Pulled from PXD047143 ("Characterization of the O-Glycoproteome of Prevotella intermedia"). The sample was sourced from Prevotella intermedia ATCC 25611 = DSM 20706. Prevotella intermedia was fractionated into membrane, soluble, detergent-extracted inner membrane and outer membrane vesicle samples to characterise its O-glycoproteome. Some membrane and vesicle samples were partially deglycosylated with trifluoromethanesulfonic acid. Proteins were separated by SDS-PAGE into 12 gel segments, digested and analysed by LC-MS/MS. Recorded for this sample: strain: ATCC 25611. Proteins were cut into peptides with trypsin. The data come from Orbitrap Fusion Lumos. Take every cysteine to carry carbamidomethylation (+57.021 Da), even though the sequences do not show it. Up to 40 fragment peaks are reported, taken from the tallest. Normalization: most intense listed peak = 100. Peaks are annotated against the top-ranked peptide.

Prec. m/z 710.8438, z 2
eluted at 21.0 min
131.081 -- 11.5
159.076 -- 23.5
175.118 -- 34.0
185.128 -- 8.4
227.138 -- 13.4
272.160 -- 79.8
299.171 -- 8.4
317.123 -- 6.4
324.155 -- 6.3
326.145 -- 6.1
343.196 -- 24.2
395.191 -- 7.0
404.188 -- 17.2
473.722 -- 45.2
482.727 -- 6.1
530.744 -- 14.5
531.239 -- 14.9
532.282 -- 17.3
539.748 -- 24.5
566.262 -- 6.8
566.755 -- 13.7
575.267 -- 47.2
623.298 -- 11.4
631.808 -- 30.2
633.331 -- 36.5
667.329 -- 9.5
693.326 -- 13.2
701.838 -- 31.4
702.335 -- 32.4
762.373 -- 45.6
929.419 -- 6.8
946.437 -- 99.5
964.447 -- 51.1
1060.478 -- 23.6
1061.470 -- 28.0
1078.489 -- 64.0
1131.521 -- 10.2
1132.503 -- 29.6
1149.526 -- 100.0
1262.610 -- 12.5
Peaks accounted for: 1149.526 [y9], 946.437 [y7-H2O], 272.160 [b3], 1078.489 [y8], 964.447 [y7], 575.267 [y9^2], 762.373 [y6], 473.722 [y7-H2O^2], 633.331 [y5], 175.118 [y1], 702.335 [prec-NH3^2], 701.838 [prec-H2O^2], 631.808 [y10^2], 1132.503 [y9-NH3], 1061.470 [y8-NH3], 539.748 [y8^2], 343.196 [b4], 1060.478 [y8-H2O], 159.076 [b2], 532.282 [y4], 404.188 [y3], 531.239 [y8-NH3^2], 530.744 [y8-H2O^2], 566.755 [y9-NH3^2], 1262.610 [y10], 131.081 [a2], 623.298 [y10-NH3^2], 667.329 [y11^2], 185.128 [int. AI], 299.171 [int. IAN], 566.262 [y9-H2O^2], 317.123 [int. NW[Oxidation]], 482.727 [y7^2]
Suggested sequence: SAIANW[Oxidation]ETKNDR [0.90]
Mods: oxidation on W6; Formula: C59H93N19O22; Calculated mass: 1419.6743 Da; Error: -0.9 ppm; Share of listed intensity explained: 94%; Cleavages seen: 10 of 11; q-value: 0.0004; Observed mass: 1419.673 Da